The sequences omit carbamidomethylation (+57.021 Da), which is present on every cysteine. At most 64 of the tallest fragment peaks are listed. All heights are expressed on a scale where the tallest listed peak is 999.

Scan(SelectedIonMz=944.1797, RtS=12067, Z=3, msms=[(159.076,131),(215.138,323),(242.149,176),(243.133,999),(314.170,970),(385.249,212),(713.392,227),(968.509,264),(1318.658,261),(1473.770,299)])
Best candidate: IEAVTGAAALAYLNGAEEQLKEAASLVK
How sure: toss-up, 60%
Other contenders: -
Measured neutral mass: 2829.517 Da
Fragment matches:
b2 243.133
b3 314.170
b8 713.392
a2 215.138
internal TG 159.076
internal QL 242.149

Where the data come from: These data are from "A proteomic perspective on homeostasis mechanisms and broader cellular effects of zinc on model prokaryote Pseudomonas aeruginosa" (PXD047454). Material from Pseudomonas aeruginosa PAO1 was analysed. The proteins had been digested by trypsin. Which instrument? Q Exactive.